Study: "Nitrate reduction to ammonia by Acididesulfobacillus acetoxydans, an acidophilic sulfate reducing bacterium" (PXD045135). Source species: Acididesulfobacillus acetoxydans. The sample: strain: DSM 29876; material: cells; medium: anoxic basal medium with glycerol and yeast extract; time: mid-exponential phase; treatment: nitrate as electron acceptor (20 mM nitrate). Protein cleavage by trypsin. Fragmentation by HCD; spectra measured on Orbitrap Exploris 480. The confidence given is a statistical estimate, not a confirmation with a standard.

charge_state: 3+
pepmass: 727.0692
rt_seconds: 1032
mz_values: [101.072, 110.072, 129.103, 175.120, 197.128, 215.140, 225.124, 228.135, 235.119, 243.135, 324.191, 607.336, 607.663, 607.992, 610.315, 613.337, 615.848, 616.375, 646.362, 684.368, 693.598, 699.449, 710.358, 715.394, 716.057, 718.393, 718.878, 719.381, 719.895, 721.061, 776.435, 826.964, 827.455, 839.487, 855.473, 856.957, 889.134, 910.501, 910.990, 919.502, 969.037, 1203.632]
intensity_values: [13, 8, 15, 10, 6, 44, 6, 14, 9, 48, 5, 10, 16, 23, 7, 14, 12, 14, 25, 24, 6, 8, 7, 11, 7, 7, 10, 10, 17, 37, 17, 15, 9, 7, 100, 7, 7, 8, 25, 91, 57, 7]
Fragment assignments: 175.120 y(1) +R; 616.375 y(5); 615.848 y(10)^2; 684.368 y(11)^2 +H; 719.895 y(12)^2 +A; 776.435 y(13)^2 +L; 826.964 y(14)^2 +T; 855.473 y(15)^2 +G; 919.502 y(16)^2 +Q; 613.337 y(16)^3; 969.037 y(17)^2 +V; 646.362 y(17)^3; 243.135 b(2) +EL; 910.990 b(16)^2; 607.336 y(10)-NH3^2; 910.501 y(16)-H2O^2; 225.124 b(2)-H2O; 324.191 b(3)-H2O; 610.315 b(6)-H2O; 215.140 a(2); 721.061 prec-H2O^3; 228.135 internal VQ; 101.072 imm Q; 110.072 imm H
ID: ELVQGTLAHRTEIDEKLAR
Assignment confidence: very high
Also possible: n/a
Modified residues: none; Calculated monoisotopic mass: 2178.1757 Da; Mass error: +4.6 ppm; Explained intensity: 78%; Organism: Acididesulfobacillus acetoxydans; Measured neutral mass: 2178.186 Da